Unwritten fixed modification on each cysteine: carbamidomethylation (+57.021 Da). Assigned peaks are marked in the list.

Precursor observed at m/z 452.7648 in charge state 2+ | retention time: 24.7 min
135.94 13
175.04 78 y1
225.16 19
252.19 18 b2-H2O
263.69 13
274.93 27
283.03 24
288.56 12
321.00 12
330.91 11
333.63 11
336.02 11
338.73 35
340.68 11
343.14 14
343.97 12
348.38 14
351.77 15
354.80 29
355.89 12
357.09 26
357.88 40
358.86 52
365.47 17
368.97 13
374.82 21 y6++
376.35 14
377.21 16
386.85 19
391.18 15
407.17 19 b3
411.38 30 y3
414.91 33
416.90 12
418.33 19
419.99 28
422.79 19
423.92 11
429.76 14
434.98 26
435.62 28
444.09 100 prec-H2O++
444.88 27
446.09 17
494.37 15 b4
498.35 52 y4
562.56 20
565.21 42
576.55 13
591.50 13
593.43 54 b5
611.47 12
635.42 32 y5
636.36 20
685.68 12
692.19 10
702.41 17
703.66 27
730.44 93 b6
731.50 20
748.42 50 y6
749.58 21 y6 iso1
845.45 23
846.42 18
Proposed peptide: RIHSVHR
Certainty: 0.98
Competing matches: none close
PTMs: none | Monoisotopic mass: 903.5151 Da | Mass error: -0.1 ppm | Backbone bonds with an ion: 6 of 6 | Protein: Proteasome subunit alpha type-3 (PAG1, O23715) | Location: 66-72 | Taxon: Arabidopsis thaliana | Residues the ladder does not order: none

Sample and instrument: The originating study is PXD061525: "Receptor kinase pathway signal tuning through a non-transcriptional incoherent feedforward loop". This sample is of Arabidopsis thaliana origin. Anti-GFP immunoprecipitation of MAKR5-GFP, SDS-PAGE, in-gel trypsin digestion (5 lane slices for shotgun, or MAKR5 band for phospho analysis); nano-LC C18 on an Orbitrap Fusion, DDA top speed, HCD, ion-trap MS2. Experimental condition: treatment: CLE45 peptide; material: roots; dose: 20 nM; time: 3 h treatment; extract: anti-GFP immunoprecipitate, gel lane 15-250 kDa. Enzymatic digestion was performed using trypsin. The data come from Orbitrap Fusion. Fragment m/z values are accurate only to about 0.5.